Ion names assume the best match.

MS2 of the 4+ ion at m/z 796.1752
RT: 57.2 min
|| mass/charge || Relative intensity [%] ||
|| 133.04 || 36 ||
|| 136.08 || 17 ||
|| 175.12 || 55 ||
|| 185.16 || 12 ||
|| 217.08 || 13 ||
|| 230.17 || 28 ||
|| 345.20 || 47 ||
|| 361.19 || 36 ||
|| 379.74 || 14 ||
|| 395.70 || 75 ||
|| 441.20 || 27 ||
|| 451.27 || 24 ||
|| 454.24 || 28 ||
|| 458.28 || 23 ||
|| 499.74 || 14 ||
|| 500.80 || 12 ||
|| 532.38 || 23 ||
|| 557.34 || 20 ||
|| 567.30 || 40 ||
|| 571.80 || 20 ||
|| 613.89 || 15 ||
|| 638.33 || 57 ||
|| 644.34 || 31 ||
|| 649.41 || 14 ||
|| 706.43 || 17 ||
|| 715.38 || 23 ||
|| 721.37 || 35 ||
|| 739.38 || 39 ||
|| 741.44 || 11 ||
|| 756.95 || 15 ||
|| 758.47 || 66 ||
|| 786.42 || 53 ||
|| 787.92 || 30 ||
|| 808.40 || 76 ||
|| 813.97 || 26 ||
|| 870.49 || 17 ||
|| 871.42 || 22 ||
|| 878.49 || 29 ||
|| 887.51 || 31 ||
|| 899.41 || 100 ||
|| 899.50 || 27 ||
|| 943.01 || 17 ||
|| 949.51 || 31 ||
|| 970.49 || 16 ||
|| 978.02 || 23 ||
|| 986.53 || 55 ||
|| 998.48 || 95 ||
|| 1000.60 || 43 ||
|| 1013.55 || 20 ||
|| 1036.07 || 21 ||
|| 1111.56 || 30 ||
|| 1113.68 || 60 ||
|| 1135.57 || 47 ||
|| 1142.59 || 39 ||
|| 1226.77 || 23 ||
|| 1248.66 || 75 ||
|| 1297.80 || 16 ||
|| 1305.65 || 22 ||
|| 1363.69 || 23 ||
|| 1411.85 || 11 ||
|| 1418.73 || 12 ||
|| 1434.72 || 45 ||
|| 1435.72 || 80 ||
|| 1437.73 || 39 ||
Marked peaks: 175.12 [y1] | 532.38 [y2] | 758.47 [y4] | 379.74 [y4++] | 887.51 [y5] | 1000.60 [y6] | 500.80 [y6++] | 1113.68 [y7] | 557.34 [y7++] | 1226.77 [y8] | 613.89 [y8++] | 1297.80 [y9] | 649.41 [y9++] | 1411.85 [y10] | 706.43 [y10++] | 756.95 [y11++] | 813.97 [y12++] | 878.49 [y13++] | 943.01 [y14++] | 986.53 [y15++] | 1036.07 [y16++] | 567.30 [b3] | 638.33 [b4] | 739.38 [b5] | 899.41 [b6] | 998.48 [b7] | 1111.56 [b8] | 741.44 [y4-NH3] | 870.49 [y5-NH3] | 978.02 [y15-NH3++] | 721.37 [b5-H2O] | 871.42 [a6] | 970.49 [a7] | 217.08 [int. SE] | 133.04 [imm(C(cam))] | 136.08 [imm(Y)] | 230.17 [cleaved tag]
Proposed peptides:
1) [TMT6plex]-SSYATC[Carbamidomethyl]VLVSEENTNAIIIEPEK[TMT6plex]R (prob. 99%)
Modified residues: a TMT 6/10/11-plex tag on the N-terminus, carbamidomethylation on C6 and a TMT 6/10/11-plex tag on K23 | Chemical formula: C132[13C]8H231N33[15N]2O46S | Theoretical neutral mass: 3180.6742 Da | Matched intensity: 54% | Backbone bonds with an ion: 20 of 23 | Neutral mass: 3180.672 Da
Further peaks fit a co-eluting peptide: [TMT6plex]-DLGEAALNEYLR, 2+, precursor 796.93. Ions: 451.27 [y3] | 458.28 [b2] | 644.34 [b4] | 715.38 [b5] | 786.42 [b6] | 899.50 [b7] | 949.51 [y8] | 1013.55 [b8] | 1135.57 [y10] | 1142.59 [b9] | 1248.66 [y11] | 1305.65 [b10] | 1418.73 [b11]

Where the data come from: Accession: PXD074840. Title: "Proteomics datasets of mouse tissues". The sample analysed here came from Mus musculus. The sample: strain: C57BL/6N; sex: male and female mixed in TMT set. Protein cleavage by trypsin. For these measurements the instrument was Orbitrap Exploris 240 and fragmentation was done by HCD.